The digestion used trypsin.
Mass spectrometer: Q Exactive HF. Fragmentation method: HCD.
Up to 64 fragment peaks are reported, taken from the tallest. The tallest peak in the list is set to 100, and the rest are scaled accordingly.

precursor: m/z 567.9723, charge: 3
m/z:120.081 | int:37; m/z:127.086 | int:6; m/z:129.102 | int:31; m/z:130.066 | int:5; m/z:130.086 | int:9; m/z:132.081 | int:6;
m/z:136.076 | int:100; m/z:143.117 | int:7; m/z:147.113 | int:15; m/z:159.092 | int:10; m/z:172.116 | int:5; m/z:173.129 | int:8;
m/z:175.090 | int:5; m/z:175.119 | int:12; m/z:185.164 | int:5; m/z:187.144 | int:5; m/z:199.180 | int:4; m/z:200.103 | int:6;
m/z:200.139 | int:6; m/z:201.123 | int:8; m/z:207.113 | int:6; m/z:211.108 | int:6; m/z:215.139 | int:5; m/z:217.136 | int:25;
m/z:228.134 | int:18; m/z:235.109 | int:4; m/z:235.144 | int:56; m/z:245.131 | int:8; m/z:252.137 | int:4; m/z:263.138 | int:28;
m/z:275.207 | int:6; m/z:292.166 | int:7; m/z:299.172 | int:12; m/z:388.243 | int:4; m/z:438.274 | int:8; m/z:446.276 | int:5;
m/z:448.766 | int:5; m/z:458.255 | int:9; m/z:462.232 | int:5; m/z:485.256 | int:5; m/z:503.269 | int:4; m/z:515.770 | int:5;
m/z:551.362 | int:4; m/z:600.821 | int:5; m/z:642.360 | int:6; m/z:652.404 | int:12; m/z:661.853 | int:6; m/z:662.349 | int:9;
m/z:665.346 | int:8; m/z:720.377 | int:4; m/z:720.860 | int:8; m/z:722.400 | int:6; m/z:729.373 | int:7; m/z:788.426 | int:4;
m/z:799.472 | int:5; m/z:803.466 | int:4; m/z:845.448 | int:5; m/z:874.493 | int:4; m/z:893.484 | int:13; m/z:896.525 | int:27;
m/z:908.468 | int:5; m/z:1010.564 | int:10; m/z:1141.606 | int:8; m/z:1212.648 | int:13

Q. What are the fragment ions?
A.
m/z 136.076: imm Y
m/z 235.144: a2
m/z 120.081: imm F
m/z 129.102: y1-H2O
m/z 263.138: b2
m/z 896.525: y7
m/z 228.134: int VQ
m/z 147.113: y1
m/z 1212.648: y10
m/z 299.172: int VQA
m/z 652.404: y5
m/z 1010.564: y8
m/z 662.349: y11-NH3(2+)
m/z 130.086: y1-NH3
m/z 245.131: b2-H2O
m/z 438.274: y3
m/z 1141.606: y9
m/z 292.166: int YK
m/z 200.103: int QA
m/z 200.139: int VQ-CO
m/z 661.853: y11-H2O(2+)
m/z 275.207: y2
m/z 448.766: y7(2+)
m/z 187.144: int TI-CO
m/z 462.232: int YVQA
m/z 215.139: int TI
m/z 799.472: y6
m/z 551.362: y4

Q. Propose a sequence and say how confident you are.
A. VYVQAMNPFTIYKK, confident